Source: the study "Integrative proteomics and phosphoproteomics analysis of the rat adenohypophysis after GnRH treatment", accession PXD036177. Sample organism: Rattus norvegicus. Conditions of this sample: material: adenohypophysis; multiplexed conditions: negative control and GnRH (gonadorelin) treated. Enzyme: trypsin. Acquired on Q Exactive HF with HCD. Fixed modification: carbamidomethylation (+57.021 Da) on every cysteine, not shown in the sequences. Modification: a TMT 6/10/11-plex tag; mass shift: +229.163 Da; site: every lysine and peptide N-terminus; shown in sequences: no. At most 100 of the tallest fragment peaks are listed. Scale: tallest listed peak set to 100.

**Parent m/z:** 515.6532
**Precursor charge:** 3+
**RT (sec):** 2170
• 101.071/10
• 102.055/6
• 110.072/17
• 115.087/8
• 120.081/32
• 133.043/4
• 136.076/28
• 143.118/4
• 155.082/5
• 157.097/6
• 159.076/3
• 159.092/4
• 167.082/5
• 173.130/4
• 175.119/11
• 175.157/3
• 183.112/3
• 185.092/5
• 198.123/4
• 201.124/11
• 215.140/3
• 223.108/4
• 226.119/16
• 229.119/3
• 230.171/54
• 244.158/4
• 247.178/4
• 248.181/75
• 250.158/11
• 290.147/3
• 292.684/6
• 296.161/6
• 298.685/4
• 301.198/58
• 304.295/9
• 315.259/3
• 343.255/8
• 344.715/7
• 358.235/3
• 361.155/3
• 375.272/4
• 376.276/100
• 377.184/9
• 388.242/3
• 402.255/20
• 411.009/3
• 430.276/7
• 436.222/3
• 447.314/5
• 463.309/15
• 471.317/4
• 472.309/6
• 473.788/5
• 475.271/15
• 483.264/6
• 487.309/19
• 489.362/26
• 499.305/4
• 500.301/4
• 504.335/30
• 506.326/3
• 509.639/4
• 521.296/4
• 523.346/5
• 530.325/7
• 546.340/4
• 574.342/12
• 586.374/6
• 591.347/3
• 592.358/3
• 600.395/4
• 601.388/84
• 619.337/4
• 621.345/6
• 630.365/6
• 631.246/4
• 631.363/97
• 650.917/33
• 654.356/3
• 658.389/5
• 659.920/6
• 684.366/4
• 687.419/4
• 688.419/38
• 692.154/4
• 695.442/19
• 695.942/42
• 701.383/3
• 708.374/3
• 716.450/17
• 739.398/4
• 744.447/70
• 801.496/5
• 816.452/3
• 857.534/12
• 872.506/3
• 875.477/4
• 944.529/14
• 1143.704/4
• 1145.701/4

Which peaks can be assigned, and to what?
y1 +K (376.276) | y2 +Q (504.335) | y3 +P (601.388) | y3^2 (301.198) | y4 +S (688.419) | y4^2 (344.715) | y5 +L (801.496) | b2 +AS (388.242) | b3 +S (475.271) | b4 +V (574.342) | b5 +G (631.363) | b6 +I (744.447) | b7 +L (857.534) | y2-NH3 (487.309) | y2-NH3^2 (244.158) | y3-NH3^2 (292.684) | a6 (716.450) | internal VG (157.097) | internal SP-H2O (167.082) | internal LS-CO (173.130) | internal LS-H2O (183.112) | internal SP (185.092) | internal PQ-CO (198.123) | internal LS (201.124) | internal PQ (226.119) | imm. Q (101.071) | intact tag (230.171)

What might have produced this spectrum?
ASSVGILSPQK
Probability: 0.99
Runners-up: -

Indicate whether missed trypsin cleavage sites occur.
It has none.